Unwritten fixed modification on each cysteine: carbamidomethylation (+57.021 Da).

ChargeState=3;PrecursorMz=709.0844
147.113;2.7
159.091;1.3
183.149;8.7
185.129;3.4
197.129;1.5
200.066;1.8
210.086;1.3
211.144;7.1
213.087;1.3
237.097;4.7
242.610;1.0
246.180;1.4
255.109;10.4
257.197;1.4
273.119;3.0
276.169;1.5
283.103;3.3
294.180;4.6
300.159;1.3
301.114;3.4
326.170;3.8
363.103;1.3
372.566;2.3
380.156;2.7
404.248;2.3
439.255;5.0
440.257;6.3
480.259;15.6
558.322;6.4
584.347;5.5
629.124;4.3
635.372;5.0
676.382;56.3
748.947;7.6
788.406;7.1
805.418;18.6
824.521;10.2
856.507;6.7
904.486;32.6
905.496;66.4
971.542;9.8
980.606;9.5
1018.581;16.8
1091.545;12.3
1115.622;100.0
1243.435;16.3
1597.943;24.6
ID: ALETLTGALFQRPPLISAVK [very likely]
PTMs: none | Calculated monoisotopic mass: 2124.2307 Da | Precursor error: +0.3 ppm | Bonds covered: 8 of 19 | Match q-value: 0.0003 | Source protein: Uncharacterized protein (CHLRE_03g172950v5, A0A2K3DX78) | Protein's organism: Chlamydomonas reinhardtii | Order not shown by the fragments: A1-L2, E3-L5, G7-Q11, P13-I16, S17-A18
Annotated peaks: y1 147.113, b2 185.129, y2 246.180, y4 404.248, y14(2+) 748.947, y8 824.521, y9 980.606, y19-18(2+) 1018.581, y15 1597.943

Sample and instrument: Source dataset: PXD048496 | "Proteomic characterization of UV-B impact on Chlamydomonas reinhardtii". Material from Chlamydomonas reinhardtii was analysed. The sample: material: cells, membrane-enriched pellet; treatment: UV-B; time: 16 h; medium: High Salt Medium. Digestion was done with trypsin. Mass spectrometer used: Q Exactive HF.